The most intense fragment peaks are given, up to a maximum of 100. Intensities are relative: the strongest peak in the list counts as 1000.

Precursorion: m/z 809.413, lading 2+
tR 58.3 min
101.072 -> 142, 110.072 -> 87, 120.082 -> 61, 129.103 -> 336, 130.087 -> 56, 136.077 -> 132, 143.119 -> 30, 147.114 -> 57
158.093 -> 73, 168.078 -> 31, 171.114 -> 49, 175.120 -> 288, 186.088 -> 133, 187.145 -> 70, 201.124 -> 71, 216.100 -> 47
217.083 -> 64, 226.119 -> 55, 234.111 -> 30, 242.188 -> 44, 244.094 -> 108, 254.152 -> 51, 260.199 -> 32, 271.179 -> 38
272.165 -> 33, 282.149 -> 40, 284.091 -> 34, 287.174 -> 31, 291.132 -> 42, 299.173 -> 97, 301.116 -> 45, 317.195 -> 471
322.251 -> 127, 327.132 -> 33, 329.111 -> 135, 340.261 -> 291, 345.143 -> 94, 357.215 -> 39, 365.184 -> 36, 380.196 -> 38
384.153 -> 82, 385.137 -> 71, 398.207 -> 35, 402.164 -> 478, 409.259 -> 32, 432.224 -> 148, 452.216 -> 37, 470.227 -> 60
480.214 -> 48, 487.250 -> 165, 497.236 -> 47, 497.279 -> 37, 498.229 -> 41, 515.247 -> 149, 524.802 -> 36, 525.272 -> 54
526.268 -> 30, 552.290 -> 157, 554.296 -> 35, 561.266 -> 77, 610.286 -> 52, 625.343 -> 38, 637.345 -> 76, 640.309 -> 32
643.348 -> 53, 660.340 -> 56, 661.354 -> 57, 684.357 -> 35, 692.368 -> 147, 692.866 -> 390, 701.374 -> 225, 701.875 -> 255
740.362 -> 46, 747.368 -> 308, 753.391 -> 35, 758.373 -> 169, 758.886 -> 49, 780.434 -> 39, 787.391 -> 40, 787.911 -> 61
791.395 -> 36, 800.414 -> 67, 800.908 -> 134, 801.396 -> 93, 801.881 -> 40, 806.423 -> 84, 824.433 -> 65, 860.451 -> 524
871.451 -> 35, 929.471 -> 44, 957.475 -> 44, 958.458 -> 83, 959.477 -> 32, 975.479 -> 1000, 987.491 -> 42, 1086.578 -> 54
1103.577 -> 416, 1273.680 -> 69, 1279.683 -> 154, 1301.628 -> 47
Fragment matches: [(175.120, "y1+ +R"), (317.195, "y3+ +AA"), (432.224, "y4+ +D"), (561.266, "y5+ +E"), (660.340, "y6+ +V"), (747.368, "y7+ +S"), (860.451, "y8+ +L"), (975.479, "y9+ +N(deam)"), (1103.577, "y10+ +K"), (552.290, "y10++"), (1273.680, "y12+ +GI"), (637.345, "y12++"), (701.374, "y13++ +Q"), (758.886, "y14++ +D"), (217.083, "b2+ +TD"), (345.143, "b3+ +Q"), (402.164, "b4+ +G"), (515.247, "b5+ +I"), (643.348, "b6+ +K"), (758.373, "b7+ +N(deam)"), (871.451, "b8+ +L"), (1301.628, "b12+"), (158.093, "y1-NH3+"), (365.184, "y7-H2O++"), (957.475, "y9-H2O+"), (958.458, "y9-NH3+"), (692.368, "y13-H2O++"), (692.866, "y13-NH3++"), (327.132, "b3-H2O+"), (384.153, "b4-H2O+"), (385.137, "b4-NH3+"), (497.236, "b5-H2O+"), (740.362, "b7-H2O+"), (487.250, "a5+"), (800.414, "parent-H2O++"), (143.119, "int. GI-CO"), (171.114, "int. GI"), (186.088, "int. QG"), (201.124, "int. LS"), (216.100, "int. DQ-CO"), (242.188, "int. IK"), (244.094, "int. DQ"), (299.173, "int. QGI"), (301.116, "int. DQG"), (357.215, "int. IKN(deam)"), (101.072, "imm(Q)"), (701.875, "y13++ isotope")]
Peptide: TDQGIKN(deam)LSVEDAAR
Confidence: almost certain
Theoretical neutral mass: 1616.8006 Da
Intensity explained: 68%
Cleavages seen: 13 of 14
Organism: Homo sapiens
Stretches of unproven order: none

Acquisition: Organism(s): Homo sapiens. The sample: method: Q Exactive, LC-MS/MS. Digestion: trypsin. Fragmentation method: HCD.